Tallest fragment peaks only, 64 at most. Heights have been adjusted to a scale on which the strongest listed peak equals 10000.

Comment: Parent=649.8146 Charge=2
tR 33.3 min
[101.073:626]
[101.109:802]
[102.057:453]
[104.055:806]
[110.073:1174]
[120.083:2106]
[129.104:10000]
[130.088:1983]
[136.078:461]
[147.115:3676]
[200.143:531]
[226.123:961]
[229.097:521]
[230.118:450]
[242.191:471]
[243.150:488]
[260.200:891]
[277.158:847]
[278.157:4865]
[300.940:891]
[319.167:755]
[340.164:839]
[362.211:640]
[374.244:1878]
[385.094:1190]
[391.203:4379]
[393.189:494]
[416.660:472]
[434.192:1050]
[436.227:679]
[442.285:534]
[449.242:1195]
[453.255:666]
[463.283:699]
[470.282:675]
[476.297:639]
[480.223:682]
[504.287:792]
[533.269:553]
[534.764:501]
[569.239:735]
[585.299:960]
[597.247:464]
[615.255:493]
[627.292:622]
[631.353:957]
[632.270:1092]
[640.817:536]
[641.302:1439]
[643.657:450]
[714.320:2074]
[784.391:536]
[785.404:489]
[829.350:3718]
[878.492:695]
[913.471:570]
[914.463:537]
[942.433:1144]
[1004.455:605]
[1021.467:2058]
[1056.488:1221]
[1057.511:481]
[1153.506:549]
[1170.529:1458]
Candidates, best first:
1) KNNIN(deam)SFSDMK | 99%
Theoretical neutral mass: 1297.5973 Da; Share of listed intensity explained: 61%; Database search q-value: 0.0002; Measured neutral mass: 1297.615 Da; Residues the ladder does not order: none
Fragment matches:
101.11: a1
104.06: imm(M)
120.08: imm(F)
129.10: y1-18
130.09: y1-17
147.12: y1
226.12: b2-17
229.10: internal NN
243.15: b2
278.16: y2
340.16: b3-17
393.19: y3
442.29: a4
453.26: b4-17
470.28: b4
480.22: y4
585.30: b5
627.29: y5
640.82: precursor-18^2
641.30: precursor-17^2
714.32: y6
829.35: y7
942.43: y8
1004.46: b9-17
1021.47: b9
1056.49: y9
1153.51: y10-17
1170.53: y10

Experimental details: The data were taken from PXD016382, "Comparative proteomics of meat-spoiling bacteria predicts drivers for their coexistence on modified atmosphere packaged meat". Conditions of this sample: material: bacterial cells; medium: meat simulation medium; time: exponential growth phase. Peptides were produced with trypsin as the protease. Instrument: Q Exactive HF-X, HCD.